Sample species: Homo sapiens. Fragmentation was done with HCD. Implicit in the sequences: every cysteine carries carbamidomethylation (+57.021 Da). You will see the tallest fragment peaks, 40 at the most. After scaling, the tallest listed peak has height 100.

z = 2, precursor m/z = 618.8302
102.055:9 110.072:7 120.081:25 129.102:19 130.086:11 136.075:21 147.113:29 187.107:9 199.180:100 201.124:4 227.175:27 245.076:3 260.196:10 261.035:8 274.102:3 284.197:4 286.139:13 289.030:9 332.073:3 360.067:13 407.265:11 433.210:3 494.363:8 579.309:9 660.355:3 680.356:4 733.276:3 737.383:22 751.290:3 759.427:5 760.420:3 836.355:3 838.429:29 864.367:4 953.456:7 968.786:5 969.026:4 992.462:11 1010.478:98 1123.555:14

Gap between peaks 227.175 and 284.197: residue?
The match is glycine (G): gap 57.022, residue mass 57.021.

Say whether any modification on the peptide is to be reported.
No, nothing to report.

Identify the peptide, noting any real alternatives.
LLGDTGTGDFLK - 0.99

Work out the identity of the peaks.
120.081 F immonium
129.102 y1-18
130.086 y1-17
147.113 y1
199.180 a2
227.175 b2
260.196 y2
274.102 int. GDT
284.197 b3
286.139 int. LGD
407.265 y3
433.210 int. GDFL
579.309 y5
680.356 y6
737.383 y7
838.429 y8
953.456 y9
992.462 y10-18
1010.478 y10
1123.555 y11

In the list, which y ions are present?
y1, y2, y3, y5, y6, y7, y8, y9, y10 and y11.

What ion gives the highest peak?
The annotation at m/z 199.180 is a2, which stands for the first 2 residues (LL), charge 1+, minus CO.